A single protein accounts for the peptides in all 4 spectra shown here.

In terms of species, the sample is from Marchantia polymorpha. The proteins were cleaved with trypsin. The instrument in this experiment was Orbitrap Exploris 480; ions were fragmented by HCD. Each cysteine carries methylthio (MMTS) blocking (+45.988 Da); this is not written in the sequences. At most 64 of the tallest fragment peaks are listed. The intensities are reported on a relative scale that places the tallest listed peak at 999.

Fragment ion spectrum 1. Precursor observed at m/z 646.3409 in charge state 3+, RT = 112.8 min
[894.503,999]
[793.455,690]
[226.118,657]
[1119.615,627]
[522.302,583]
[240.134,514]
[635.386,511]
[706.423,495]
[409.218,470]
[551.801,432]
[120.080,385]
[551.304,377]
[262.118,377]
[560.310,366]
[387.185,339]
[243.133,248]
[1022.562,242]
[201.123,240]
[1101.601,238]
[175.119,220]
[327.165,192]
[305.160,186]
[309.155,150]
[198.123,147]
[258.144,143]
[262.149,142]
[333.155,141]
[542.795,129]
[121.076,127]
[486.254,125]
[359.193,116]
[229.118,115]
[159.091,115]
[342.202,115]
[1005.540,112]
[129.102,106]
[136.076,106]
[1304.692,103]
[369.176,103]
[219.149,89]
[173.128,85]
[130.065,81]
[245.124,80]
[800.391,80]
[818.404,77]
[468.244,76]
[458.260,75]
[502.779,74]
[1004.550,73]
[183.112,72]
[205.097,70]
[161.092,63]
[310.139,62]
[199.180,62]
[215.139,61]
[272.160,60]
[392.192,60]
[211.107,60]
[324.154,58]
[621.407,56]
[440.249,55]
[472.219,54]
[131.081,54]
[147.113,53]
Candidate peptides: {"GSLEVFGGAPQTSALLFSR": "secure"}
Assignments:
[894.503,999] (y8)
[793.455,690] (y7)
[226.118,657] (internal PQ)
[1119.615,627] (y10)
[522.302,583] (y4)
[240.134,514] (b3-H2O)
[635.386,511] (y5)
[706.423,495] (y6)
[409.218,470] (y3)
[551.801,432] (y10-NH3²⁺)
[120.080,385] (imm. F)
[551.304,377] (y10-H2O²⁺)
[262.118,377] (internal FGG)
[560.310,366] (y10²⁺)
[387.185,339] (b4)
[243.133,248] (internal LE)
[1022.562,242] (y9)
[201.123,240] (internal SL)
[1101.601,238] (y10-H2O)
[175.119,220] (y1)
[327.165,192] (internal PQT)
[305.160,186] (?)
[309.155,150] (internal PQT-H2O)
[198.123,147] (internal PQ-CO)
[258.144,143] (b3)
[262.149,142] (y2)
[333.155,141] (internal FGGA)
[542.795,129] (?)
[121.076,127] (?)
[486.254,125] (b5)
[359.193,116] (a4)
[229.118,115] (internal EV)
[159.091,115] (?)
[342.202,115] (internal LEV)
[1005.540,112] (y9-NH3)
[129.102,106] (?)
[136.076,106] (?)
[1304.692,103] (y13)
[369.176,103] (b4-H2O)
[219.149,89] (?)
[173.128,85] (internal SL-CO)
[130.065,81] (?)
[245.124,80] (y2-NH3)
[800.391,80] (b9-H2O)
[818.404,77] (b9)
[468.244,76] (b5-H2O)
[458.260,75] (a5)
[502.779,74] (y9-H2O²⁺)
[1004.550,73] (y9-H2O)
[183.112,72] (internal SL-H2O)
[205.097,70] (internal FG)
[161.092,63] (?)
[310.139,62] (?)
[199.180,62] (?)
[215.139,61] (internal LE-CO)
[272.160,60] (internal SAL)
[392.192,60] (y3-NH3)
[211.107,60] (internal EV-H2O)
[324.154,58] (?)
[621.407,56] (?)
[440.249,55] (?)
[472.219,54] (?)
[131.081,54] (?)
[147.113,53] (?)

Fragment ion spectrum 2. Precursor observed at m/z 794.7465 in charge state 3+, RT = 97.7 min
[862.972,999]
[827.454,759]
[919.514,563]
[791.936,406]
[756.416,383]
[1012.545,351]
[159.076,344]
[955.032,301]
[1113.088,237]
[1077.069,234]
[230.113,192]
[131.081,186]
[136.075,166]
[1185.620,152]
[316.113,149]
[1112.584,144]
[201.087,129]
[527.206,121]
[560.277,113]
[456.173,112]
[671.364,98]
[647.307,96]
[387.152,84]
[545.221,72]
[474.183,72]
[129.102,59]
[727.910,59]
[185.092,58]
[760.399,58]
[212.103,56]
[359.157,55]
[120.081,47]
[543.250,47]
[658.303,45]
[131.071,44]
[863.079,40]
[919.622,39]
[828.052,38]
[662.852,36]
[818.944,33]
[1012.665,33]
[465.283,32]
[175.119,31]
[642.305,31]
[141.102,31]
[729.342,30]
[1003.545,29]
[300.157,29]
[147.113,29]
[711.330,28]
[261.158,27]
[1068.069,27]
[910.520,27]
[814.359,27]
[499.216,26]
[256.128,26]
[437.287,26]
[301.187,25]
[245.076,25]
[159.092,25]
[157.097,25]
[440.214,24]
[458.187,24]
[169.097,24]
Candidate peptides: {"SAAEDALAAAGIRPSQILSPSGSGR": "secure"}
Assignments:
[862.972,999] (y18²⁺)
[827.454,759] (y17²⁺)
[919.514,563] (y19²⁺)
[791.936,406] (y16²⁺)
[756.416,383] (y15²⁺)
[1012.545,351] (y21²⁺)
[159.076,344] (b2)
[955.032,301] (y20²⁺)
[1113.088,237] (y23²⁺+i)
[1077.069,234] (y22²⁺)
[230.113,192] (b3)
[131.081,186] (a2)
[136.075,166] (?)
[1185.620,152] (y12)
[316.113,149] (internal AED)
[1112.584,144] (y23²⁺)
[201.087,129] (internal AE)
[527.206,121] (b6-H2O)
[560.277,113] (y6)
[456.173,112] (b5-H2O)
[671.364,98] (y13²⁺)
[647.307,96] (y7)
[387.152,84] (internal AAED)
[545.221,72] (b6)
[474.183,72] (b5)
[129.102,59] (?)
[727.910,59] (y14²⁺)
[185.092,58] (internal PS)
[760.399,58] (y8)
[212.103,56] (b3-H2O)
[359.157,55] (b4)
[120.081,47] (?)
[543.250,47] (y6-NH3)
[658.303,45] (b7)
[131.071,44] (?)
[863.079,40] (?)
[919.622,39] (?)
[828.052,38] (?)
[662.852,36] (y13-NH3²⁺)
[818.944,33] (y17-NH3²⁺)
[1012.665,33] (?)
[465.283,32] (?)
[175.119,31] (y1)
[642.305,31] (?)
[141.102,31] (?)
[729.342,30] (b8)
[1003.545,29] (y21-H2O²⁺)
[300.157,29] (internal DAL)
[147.113,29] (?)
[711.330,28] (b8-H2O)
[261.158,27] (?)
[1068.069,27] (y22-H2O²⁺)
[910.520,27] (?)
[814.359,27] (?)
[499.216,26] (?)
[256.128,26] (?)
[437.287,26] (?)
[301.187,25] (?)
[245.076,25] (internal ED)
[159.092,25] (?)
[157.097,25] (internal PS-CO)
[440.214,24] (?)
[458.187,24] (?)
[169.097,24] (?)

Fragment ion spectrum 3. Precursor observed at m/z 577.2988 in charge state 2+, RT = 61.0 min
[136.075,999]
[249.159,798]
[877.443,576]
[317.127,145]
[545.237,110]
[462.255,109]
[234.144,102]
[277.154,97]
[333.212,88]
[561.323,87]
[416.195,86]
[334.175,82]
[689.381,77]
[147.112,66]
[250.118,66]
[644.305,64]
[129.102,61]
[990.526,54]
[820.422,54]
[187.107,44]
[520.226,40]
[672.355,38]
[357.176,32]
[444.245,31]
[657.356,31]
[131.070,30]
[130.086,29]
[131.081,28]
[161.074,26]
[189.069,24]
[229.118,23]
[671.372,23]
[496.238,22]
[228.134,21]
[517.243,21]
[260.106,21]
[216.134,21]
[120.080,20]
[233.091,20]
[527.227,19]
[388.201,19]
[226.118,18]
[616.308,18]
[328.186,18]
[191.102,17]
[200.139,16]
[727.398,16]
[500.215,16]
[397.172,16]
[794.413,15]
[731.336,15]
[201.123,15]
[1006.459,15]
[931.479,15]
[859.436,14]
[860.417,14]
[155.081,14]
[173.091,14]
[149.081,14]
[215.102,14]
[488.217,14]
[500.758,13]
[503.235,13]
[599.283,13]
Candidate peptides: {"YIGMQVEVSK": "secure"}
Assignments:
[136.075,999] (imm. Y)
[249.159,798] (a2)
[877.443,576] (y8)
[317.127,145] (internal GMQ)
[545.237,110] (?)
[462.255,109] (y4)
[234.144,102] (y2)
[277.154,97] (b2)
[333.212,88] (y3)
[561.323,87] (y5)
[416.195,86] (internal GMQV)
[334.175,82] (b3)
[689.381,77] (y6)
[147.112,66] (y1)
[250.118,66] (?)
[644.305,64] (?)
[129.102,61] (y1-H2O)
[990.526,54] (y9)
[820.422,54] (y7)
[187.107,44] (internal VS)
[520.226,40] (?)
[672.355,38] (y6-NH3)
[357.176,32] (internal QVE)
[444.245,31] (y4-H2O)
[657.356,31] (?)
[131.070,30] (?)
[130.086,29] (y1-NH3)
[131.081,28] (?)
[161.074,26] (internal GM-CO)
[189.069,24] (internal GM)
[229.118,23] (internal VE)
[671.372,23] (y6-H2O)
[496.238,22] (?)
[228.134,21] (internal QV)
[517.243,21] (?)
[260.106,21] (internal MQ)
[216.134,21] (y2-H2O)
[120.080,20] (?)
[233.091,20] (?)
[527.227,19] (?)
[388.201,19] (?)
[226.118,18] (?)
[616.308,18] (?)
[328.186,18] (internal VEV)
[191.102,17] (?)
[200.139,16] (internal QV-CO)
[727.398,16] (?)
[500.215,16] (?)
[397.172,16] (?)
[794.413,15] (?)
[731.336,15] (?)
[201.123,15] (internal VE-CO)
[1006.459,15] (?)
[931.479,15] (?)
[859.436,14] (y8-H2O)
[860.417,14] (y8-NH3)
[155.081,14] (?)
[173.091,14] (?)
[149.081,14] (?)
[215.102,14] (?)
[488.217,14] (internal MQVE)
[500.758,13] (?)
[503.235,13] (?)
[599.283,13] (?)

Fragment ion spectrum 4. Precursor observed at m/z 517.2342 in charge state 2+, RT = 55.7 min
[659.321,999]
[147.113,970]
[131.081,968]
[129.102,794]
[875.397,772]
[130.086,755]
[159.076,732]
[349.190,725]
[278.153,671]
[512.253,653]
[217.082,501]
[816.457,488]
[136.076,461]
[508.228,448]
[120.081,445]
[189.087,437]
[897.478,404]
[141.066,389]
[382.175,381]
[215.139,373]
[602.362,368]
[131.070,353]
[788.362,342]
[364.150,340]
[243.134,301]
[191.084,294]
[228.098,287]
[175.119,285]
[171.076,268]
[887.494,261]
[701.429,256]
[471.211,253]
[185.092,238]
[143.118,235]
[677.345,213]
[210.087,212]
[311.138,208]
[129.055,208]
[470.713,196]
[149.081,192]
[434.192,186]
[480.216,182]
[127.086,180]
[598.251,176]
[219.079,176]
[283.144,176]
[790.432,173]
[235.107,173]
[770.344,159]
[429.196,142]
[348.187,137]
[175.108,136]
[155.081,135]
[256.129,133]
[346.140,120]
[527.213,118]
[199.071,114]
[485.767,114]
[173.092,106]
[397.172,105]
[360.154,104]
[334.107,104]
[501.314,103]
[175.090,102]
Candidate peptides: {"GTSEFYAMK": "secure"}
Assignments:
[659.321,999] (y5)
[147.113,970] (y1)
[131.081,968] (a2)
[129.102,794] (y1-H2O)
[875.397,772] (y7)
[130.086,755] (y1-NH3)
[159.076,732] (b2)
[349.190,725] (y3)
[278.153,671] (y2)
[512.253,653] (y4)
[217.082,501] (internal SE)
[816.457,488] (?)
[136.076,461] (imm. Y)
[508.228,448] (precursor-H2O²⁺)
[120.081,445] (imm. F)
[189.087,437] (internal TS)
[897.478,404] (?)
[141.066,389] (b2-H2O)
[382.175,381] (internal FYA)
[215.139,373] (?)
[602.362,368] (?)
[131.070,353] (?)
[788.362,342] (y6)
[364.150,340] (internal SEF)
[243.134,301] (?)
[191.084,294] (?)
[228.098,287] (b3-H2O)
[175.119,285] (?)
[171.076,268] (internal TS-H2O)
[887.494,261] (?)
[701.429,256] (?)
[471.211,253] (?)
[185.092,238] (?)
[143.118,235] (?)
[677.345,213] (?)
[210.087,212] (?)
[311.138,208] (internal FY)
[129.055,208] (?)
[470.713,196] (?)
[149.081,192] (?)
[434.192,186] (?)
[480.216,182] (y8-NH3²⁺)
[127.086,180] (?)
[598.251,176] (?)
[219.079,176] (?)
[283.144,176] (internal FY-CO)
[790.432,173] (?)
[235.107,173] (internal YA)
[770.344,159] (?)
[429.196,142] (y7-H2O²⁺)
[348.187,137] (?)
[175.108,136] (?)
[155.081,135] (?)
[256.129,133] (?)
[346.140,120] (internal SEF-H2O)
[527.213,118] (internal SEFY)
[199.071,114] (internal SE-H2O)
[485.767,114] (?)
[173.092,106] (?)
[397.172,105] (?)
[360.154,104] (?)
[334.107,104] (?)
[501.314,103] (?)
[175.090,102] (?)

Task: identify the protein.
non-specific serine/threonine protein kinase (AXG93_2587s1380, A0A176WSA1).

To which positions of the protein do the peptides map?
GSLEVFGGAPQTSALLFSR (33-51), SAAEDALAAAGIRPSQILSPSGSGR (52-76), YIGMQVEVSK (387-396), GTSEFYAMK (800-808).

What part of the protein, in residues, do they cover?
Residue count: 63 covered of 1115 total (6%).